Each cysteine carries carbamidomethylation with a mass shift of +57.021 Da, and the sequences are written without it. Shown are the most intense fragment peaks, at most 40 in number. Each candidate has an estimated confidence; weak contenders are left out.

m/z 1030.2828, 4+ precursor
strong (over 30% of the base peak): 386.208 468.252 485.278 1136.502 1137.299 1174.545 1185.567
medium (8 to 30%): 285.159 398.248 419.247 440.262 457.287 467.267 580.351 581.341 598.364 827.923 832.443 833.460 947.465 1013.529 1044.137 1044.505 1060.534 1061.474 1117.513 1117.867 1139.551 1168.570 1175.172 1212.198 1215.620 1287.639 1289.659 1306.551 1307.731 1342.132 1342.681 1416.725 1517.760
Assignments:
* 419.247 = y3 +MIR
* 832.443 = y7
* 947.465 = y8 +D
* 1060.534 = y9 +L
* 1416.725 = y12 +EIN
* 1517.760 = y13 +T
* 827.923 = y14²⁺ +H
* 1185.567 = y21²⁺
* 386.208 = b4
* 485.278 = b5 +V
* 598.364 = b6 +I
* 467.267 = b5-H2O
* 468.252 = b5-NH3
* 580.351 = b6-H2O
* 581.341 = b6-NH3
* 1342.681 = b28-H2O²⁺
* 285.159 = ANV internal
Best match: SLANVILGGYGTTSTAGGKPMEISGTHTEINLDNAIDMIR 90%
Modified residues: none | Calculated mass: 4117.0460 Da | Precursor error: +13.6 ppm | Species: Homo sapiens | Order not shown by the fragments: S1-N4, L7-K19, P20-T26, E29-N31, N34-D37, M38-R40

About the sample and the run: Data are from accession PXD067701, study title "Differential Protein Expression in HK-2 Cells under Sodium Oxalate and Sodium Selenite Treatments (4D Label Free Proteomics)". Sampled organism(s): Homo sapiens. Conditions of this sample: strain: HK-2; material: cells; treatment: sodium oxalate. Proteins were cut into peptides with trypsin. Instrument = Q Exactive; fragmentation = HCD.